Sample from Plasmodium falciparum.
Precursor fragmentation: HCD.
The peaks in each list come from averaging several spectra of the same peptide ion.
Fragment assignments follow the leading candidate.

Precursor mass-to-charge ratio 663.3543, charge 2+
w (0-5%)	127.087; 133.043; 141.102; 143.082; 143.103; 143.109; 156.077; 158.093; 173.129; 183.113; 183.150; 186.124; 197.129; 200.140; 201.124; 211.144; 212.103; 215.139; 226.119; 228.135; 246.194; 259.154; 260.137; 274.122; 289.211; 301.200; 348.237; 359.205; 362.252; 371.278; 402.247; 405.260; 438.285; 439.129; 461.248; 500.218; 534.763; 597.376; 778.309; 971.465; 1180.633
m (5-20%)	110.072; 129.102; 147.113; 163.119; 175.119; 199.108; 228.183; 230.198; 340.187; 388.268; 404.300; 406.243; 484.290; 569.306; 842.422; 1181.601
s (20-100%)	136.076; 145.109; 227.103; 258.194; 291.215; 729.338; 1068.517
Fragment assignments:
y1 +K[iTRAQ4plex] 291.215
y2 +D 406.243
y3 +Y 569.306
y4 +C[Carbamidomethyl] 729.338
y5 +I 842.422
y6 +E 971.465
y7 +P 1068.517
y7++ 534.763
b1 +[iTRAQ4plex]-L 258.194
b3 +PE 484.290
b4 +I 597.376
a1 230.198
internal PE-CO 199.108
internal PE 227.103
internal IC[Carbamidomethyl] 274.122
internal PEI 340.187
internal C[Carbamidomethyl]YD 439.129
internal PEIC[Carbamidomethyl] 500.218
internal PEIC[Carbamidomethyl]YD 778.309
Imm-C(cam) 133.043
Imm-Y 136.076
whole tag 145.109
Interpretation: [iTRAQ4plex]-LPEIC[Carbamidomethyl]YDK[iTRAQ4plex]
Est. probability: 99%
Other possibilities: -
Modifications: an iTRAQ 4-plex tag on the N-terminus, carbamidomethylation on C5 and an iTRAQ 4-plex tag on K8 | Chemical formula: C54[13C]6H96N12[15N]2O17S | Monoisotopic mass: 1324.6941 Da | Share of listed intensity explained: 71% | Bond coverage: 7 of 7 | Stretches of unproven order: none